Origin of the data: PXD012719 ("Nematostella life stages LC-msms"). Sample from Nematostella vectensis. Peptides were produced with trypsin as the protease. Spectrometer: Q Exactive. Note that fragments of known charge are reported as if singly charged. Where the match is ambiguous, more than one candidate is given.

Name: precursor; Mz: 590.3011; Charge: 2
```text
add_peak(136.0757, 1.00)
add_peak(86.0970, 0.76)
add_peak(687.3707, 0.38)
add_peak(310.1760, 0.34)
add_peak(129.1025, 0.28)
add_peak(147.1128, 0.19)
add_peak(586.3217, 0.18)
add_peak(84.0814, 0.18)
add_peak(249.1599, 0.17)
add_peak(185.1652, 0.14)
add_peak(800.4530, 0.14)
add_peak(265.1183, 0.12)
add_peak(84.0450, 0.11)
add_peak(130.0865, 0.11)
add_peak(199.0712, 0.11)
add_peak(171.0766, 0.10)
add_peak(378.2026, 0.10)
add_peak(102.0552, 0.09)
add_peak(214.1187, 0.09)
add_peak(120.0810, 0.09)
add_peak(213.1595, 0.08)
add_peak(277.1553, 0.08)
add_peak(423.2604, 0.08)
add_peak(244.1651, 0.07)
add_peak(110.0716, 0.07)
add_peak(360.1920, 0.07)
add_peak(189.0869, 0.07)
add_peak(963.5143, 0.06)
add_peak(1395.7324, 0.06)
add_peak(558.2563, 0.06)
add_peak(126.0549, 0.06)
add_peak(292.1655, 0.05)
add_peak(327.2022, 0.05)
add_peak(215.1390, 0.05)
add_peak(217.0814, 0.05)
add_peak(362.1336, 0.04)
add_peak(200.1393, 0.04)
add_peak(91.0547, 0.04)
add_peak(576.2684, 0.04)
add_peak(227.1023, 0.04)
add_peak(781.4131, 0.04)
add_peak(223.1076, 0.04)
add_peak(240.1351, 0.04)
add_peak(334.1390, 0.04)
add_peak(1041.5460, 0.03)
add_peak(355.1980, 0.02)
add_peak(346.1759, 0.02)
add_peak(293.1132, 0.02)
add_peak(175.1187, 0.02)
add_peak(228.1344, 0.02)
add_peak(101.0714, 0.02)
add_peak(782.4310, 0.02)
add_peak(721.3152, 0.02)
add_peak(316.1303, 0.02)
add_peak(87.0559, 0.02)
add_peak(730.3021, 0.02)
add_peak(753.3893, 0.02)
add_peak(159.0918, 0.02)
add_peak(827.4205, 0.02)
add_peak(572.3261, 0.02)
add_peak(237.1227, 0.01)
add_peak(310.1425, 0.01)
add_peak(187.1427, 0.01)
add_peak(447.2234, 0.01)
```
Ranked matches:
1. ESYLTYIYK (confident, 99%)
Formula: C57H82N10O17; Error: +1.4 ppm; Bond coverage: 7 of 8; Protein: Histone H2B (NEMVEDRAFT_v1g58200, A7SGX3); Location: 29-37; Protein's organism: Nematostella vectensis; Neutral mass: 1178.588 Da; Order not fixed by the main ion series: E1-S2
What each peak is:
m/z 84.0450: imm(E-H2O)
m/z 84.0814: imm(K-NH3)
m/z 86.0970: imm(L/I)
m/z 102.0552: a1+
m/z 129.1025: y1-H2O+
m/z 130.0865: y1-NH3+
m/z 136.0757: imm(Y)
m/z 147.1128: y1+
m/z 187.1427: internal LT-CO
m/z 189.0869: a2+
m/z 199.0712: b2-H2O+
m/z 215.1390: internal LT
m/z 217.0814: b2+
m/z 237.1227: internal TY-CO
m/z 249.1599: internal YL-CO
m/z 265.1183: internal TY
m/z 277.1553: internal YL
m/z 292.1655: y2-H2O+
m/z 310.1760: y2+
m/z 360.1920: internal YLT-H2O
m/z 362.1336: b3-H2O+
m/z 378.2026: internal YLT
m/z 423.2604: y3+
m/z 576.2684: b5-H2O+
m/z 586.3217: y4+
m/z 687.3707: y5+
m/z 800.4530: y6+
m/z 963.5143: y7+